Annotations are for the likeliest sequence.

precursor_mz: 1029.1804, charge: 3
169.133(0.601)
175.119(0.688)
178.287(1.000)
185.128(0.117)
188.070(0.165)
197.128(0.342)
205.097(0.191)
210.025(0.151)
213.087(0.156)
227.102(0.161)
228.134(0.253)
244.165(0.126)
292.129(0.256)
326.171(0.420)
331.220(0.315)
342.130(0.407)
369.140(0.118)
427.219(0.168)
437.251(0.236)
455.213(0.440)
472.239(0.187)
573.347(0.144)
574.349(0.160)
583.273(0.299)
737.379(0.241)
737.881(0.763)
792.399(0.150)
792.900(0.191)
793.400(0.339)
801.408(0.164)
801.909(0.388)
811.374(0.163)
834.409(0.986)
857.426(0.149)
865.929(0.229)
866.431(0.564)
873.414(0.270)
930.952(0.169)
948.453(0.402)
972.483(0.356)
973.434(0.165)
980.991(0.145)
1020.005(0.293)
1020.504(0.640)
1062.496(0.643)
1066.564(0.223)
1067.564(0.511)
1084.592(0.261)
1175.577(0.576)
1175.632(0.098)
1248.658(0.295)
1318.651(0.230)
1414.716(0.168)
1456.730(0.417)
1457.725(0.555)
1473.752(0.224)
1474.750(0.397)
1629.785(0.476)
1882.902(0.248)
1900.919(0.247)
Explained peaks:
175.119 y1 +R
437.251 y3 +YV
834.409 y7
948.453 y8 +N
1062.496 y9 +N
1175.577 y10 +L
1629.785 y14
865.929 y15 2+ +T
185.128 b2 +IA
873.414 b8
972.483 b9 +V
342.130 PDE internal
455.213 PDEI internal
Call: IAIM(ox)QNGEVVQVGTPDEILNNPANDYVR
Posterior probability: 45%
Next best: IAIM(ox)QNGEVVQVGTPDEIINNPANDYVR 45%
Neutral mass: 3084.519 Da

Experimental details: Source species: Escherichia coli. Sample details: run type: fraction series; strain: K12; material: affinity pull-down eluate from cell lysate; genotype: SPA-tagged yacL; treatment: anti-FLAG pull-down, bait YacL; extract: sulfo-SDA crosslinked tryptic peptides, peptide size exclusion fraction; fraction: SEC fraction 07. The protease used was trypsin. Instrument = Orbitrap Fusion Lumos.